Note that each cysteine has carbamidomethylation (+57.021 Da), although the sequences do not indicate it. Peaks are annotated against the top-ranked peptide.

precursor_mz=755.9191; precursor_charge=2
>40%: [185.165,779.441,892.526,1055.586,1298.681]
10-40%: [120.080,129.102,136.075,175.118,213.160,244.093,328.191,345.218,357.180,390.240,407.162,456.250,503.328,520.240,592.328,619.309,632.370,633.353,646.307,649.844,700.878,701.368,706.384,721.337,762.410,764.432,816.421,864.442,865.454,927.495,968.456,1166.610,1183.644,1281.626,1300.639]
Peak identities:
- 390.240: y3 +SRK
- 503.328: y4 +L
- 632.370: y5 +E
- 779.441: y6 +F
- 892.526: y7 +I
- 1055.586: y8 +Y
- 1183.644: y9 +Q
- 592.328: y9++
- 1298.681: y10 +D
- 649.844: y10++
- 706.384: y11++ +L
- 213.160: b2 +VL
- 328.191: b3 +D
- 456.250: b4 +Q
- 619.309: b5 +Y
- 129.102: y1-H2O
- 762.410: y6-NH3
- 1166.610: y9-NH3
- 1281.626: y10-NH3
- 185.165: a2
- 244.093: internal-DQ
- 520.240: internal-LDQY
- 120.080: immonium F
- 136.075: immonium Y
Candidate peptides:
* VLDQYIFELSRK - 99%
Mods: none; Calculated mass: 1509.8191 Da; Precursor mass error: +3.0 ppm; Share of listed intensity explained: 78%; Cleavages seen: 9 of 11; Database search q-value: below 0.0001; Protein: Vitamin D-binding protein (GC, Q3MHN5); Measured neutral mass: 1509.824 Da

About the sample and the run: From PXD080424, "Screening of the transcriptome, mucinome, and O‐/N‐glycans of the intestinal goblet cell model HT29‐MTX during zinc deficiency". Species: Homo sapiens. Proteolytic enzyme: trypsin. Instrument and fragmentation method: Orbitrap Eclipse, HCD.